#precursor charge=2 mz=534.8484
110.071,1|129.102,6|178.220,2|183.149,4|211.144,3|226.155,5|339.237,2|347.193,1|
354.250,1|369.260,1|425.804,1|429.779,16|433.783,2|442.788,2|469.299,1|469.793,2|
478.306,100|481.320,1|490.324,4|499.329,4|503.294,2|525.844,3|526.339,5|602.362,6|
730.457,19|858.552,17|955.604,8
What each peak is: y3 = 347.193 | y4 = 503.294 | y5 = 602.362 | y6 = 730.457 | y7 = 858.552 | y7^2 = 429.779 | y8 = 955.604 | y8^2 = 478.306 | b2 = 211.144 | b3 = 339.237 | b7^2 = 425.804 | b8^2 = 490.324 | y8-18^2 = 469.299 | y8-17^2 = 469.793 | b8-18^2 = 481.320 | a2 = 183.149 | precursor-18^2 = 525.844 | precursor-17^2 = 526.339 | internal-PK = 226.155 | internal-PKK = 354.250
ID: IPKKVRKEA (0.99)
Chemical formula: C48H89N15O12; Theoretical neutral mass: 1067.6815 Da; Mass error: +0.7 ppm; Intensity explained: 92%; Backbone bonds with an ion: 8 of 8; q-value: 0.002; From protein: Dipeptidyl peptidase 9 (DPP9, Q86TI2); Position in protein: 91-99; Taxon: Homo sapiens; Precursor neutral mass: 1067.682 Da; Residues whose order the peaks leave open: none

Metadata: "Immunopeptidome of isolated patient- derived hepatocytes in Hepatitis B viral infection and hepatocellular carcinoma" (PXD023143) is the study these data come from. Source organism: Homo sapiens. Sample conditions: extract: HLA-I bound peptides (immunoprecipitation). Enzyme field: none; sample not digested. Spectra were recorded on Orbitrap Fusion Lumos using HCD fragmentation.